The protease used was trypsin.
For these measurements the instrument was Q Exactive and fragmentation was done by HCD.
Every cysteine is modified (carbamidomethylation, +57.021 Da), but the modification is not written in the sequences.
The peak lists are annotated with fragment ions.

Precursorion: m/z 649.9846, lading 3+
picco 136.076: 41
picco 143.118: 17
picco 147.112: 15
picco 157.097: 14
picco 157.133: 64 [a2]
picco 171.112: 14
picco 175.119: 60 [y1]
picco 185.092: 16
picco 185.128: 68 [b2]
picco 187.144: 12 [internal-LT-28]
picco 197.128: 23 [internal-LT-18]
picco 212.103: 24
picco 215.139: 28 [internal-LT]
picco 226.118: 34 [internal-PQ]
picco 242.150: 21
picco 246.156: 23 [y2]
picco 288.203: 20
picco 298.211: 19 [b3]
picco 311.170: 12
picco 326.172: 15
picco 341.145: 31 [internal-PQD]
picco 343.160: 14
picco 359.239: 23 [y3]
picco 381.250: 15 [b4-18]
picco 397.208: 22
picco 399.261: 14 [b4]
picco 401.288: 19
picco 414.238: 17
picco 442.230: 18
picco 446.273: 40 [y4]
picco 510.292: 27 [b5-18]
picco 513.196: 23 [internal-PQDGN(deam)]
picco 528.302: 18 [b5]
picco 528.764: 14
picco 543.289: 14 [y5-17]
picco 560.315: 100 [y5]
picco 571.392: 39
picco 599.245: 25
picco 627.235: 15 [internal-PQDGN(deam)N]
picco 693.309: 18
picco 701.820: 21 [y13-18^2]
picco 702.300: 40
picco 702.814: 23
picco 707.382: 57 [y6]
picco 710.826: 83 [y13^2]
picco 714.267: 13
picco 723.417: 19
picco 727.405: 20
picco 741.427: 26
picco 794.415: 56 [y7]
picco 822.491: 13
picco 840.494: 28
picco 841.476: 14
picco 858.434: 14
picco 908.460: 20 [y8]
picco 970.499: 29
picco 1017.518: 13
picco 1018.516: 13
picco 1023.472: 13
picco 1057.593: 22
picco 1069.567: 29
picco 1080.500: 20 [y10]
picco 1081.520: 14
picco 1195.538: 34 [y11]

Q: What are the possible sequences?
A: ALLTEPQDGN(deam)NSFNSLAR
Reliability: fairly confident
Competing matches: ALLTEPQDGNN(deam)SFNSLAR, doubtful
The peaks do not settle the modification site.

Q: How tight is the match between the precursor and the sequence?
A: A theoretical m/z of 649.9851 puts the error at -0.7 ppm.